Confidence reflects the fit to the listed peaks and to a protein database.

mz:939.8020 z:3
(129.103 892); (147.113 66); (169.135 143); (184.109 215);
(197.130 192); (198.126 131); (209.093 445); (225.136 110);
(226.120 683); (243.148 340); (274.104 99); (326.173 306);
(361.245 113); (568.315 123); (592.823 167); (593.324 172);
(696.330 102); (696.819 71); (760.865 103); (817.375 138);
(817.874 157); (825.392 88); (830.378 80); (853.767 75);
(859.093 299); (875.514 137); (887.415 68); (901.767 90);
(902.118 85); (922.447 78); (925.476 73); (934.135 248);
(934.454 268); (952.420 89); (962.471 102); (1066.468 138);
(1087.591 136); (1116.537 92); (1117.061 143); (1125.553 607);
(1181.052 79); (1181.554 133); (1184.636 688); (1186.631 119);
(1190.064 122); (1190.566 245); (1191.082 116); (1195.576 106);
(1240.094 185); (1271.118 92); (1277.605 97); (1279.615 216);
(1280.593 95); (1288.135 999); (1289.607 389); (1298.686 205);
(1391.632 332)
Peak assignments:
y1 +K: 147.113
y3 +TL: 361.245
y7: 875.514
y9 +PD: 1087.591
y10 +P: 1184.636
y10^2: 592.823
y11 +N: 1298.686
y20^2: 1125.553
y21^2 +E: 1190.064
y23^2 +PV: 1288.135
y23^3: 859.093
b2 +NK: 243.148
b5 +PVE: 568.315
b13: 1391.632
b13^2: 696.330
b15^2 +QN: 817.375
b23^2: 1279.615
y1-H2O: 129.103
y20-H2O^2: 1116.537
y21-H2O^2: 1181.052
y21-NH3^2: 1181.554
b2-H2O: 225.136
b2-NH3: 226.120
b23-NH3^2: 1271.118
p-NH3^3: 934.135
PV-CO internal: 169.135
PV internal: 197.130
PVE internal: 326.173
y10^2 M+1: 593.324
b15^2 M+1: 817.874
y21^2 M+1: 1190.566
Candidate: NKPVEPTENTGSHQNPPDLSWQTLK
Conf.: probable
Mods: none; Formula: C122H189N35O42; Calculated mass: 2816.3729 Da; Mass error: +4.0 ppm; Share of listed intensity explained: 70%; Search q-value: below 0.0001; Protein match: Formate dehydrogenase (C3Y92_09265, A0A4P6HJU4); Residues whose order the peaks leave open: N1-K2, P3-V4, P6-H13, P17-D18, L19-Q22

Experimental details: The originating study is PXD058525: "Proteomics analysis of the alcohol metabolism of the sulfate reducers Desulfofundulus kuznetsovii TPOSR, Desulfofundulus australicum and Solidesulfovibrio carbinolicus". Label-free proteomics of sulfate-reducing bacteria grown on different alcohols as electron donors, with lactate as a non-alcohol control, to identify the alcohol dehydrogenases and aldehyde oxidoreductases used. Desulfofundulus kuznetsovii TPOSR was grown on methanol, ethanol, propanediols, butanol, pentanol and heptanol, with and without cobalt and vitamin B12. Desulfofundulus australicum and Solidesulfovibrio carbinolicus were grown on methanol, ethanol and lactate, in biological triplicates. Sample conditions: material: cells; genotype: wild type; treatment: electron donor: methanol; dose: 20 mM; medium: sulfate basal medium with cobalt and vitamin B12; time: mid-exponential phase. Digestion was done with trypsin. Instrument used: Orbitrap Exploris 480. Fragmentation used: HCD.